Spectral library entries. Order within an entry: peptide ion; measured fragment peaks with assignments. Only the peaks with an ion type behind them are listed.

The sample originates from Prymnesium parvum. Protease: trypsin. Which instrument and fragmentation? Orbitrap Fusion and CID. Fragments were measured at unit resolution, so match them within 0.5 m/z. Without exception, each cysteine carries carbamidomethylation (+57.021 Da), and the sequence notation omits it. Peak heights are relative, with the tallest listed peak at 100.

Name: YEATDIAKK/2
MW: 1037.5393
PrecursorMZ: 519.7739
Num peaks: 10
265.14 29 a2
293.13 23 b2
364.08 7 b3
429.20 8 y8-H2O++
459.26 11 y4
510.73 100 precursor-H2O++
675.45 12 y6
746.49 70 y7
764.39 11 b7
875.42 8 b8-NH3
Estimated confidence: 0.99

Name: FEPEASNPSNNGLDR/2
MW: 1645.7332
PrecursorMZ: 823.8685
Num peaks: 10
574.15 8 b5 or y5
661.24 5 b6
685.76 100 y13++
775.54 11 y7 or b7
814.76 15 precursor-H2O++
872.38 30 b8 or y8
959.51 10 b9
986.32 9 y9
1073.54 13 y10 or b10
1370.78 12 y13
Estimated confidence: 0.99